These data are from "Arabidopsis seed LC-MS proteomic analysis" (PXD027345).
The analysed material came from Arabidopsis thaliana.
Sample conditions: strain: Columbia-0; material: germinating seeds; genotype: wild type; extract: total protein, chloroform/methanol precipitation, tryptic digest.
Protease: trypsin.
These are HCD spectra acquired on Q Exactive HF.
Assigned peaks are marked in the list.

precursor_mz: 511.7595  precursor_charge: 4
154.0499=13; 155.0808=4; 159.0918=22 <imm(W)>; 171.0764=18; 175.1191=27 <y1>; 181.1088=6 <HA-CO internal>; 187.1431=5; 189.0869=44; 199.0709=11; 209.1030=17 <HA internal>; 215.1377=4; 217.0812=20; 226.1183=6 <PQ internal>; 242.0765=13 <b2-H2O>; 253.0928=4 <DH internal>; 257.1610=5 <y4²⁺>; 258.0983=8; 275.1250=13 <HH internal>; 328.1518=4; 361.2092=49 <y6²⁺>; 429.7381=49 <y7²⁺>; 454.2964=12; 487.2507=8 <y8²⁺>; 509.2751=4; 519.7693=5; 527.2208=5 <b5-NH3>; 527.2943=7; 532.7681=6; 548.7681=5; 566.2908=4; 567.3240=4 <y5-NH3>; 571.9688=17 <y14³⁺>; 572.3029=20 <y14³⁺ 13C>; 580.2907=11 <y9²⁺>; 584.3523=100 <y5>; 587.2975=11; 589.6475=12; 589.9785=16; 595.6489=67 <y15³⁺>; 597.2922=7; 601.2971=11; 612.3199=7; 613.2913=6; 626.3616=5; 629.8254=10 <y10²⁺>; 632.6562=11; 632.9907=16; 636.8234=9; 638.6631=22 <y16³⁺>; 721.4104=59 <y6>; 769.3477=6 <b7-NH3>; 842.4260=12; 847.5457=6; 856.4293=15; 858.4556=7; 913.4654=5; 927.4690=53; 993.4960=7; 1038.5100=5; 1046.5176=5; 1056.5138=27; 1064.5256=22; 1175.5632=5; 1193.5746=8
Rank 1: [Carbamyl]-SEAGRIEVWDHHAPQLR, moderate
Measured neutral mass: 2043.009 Da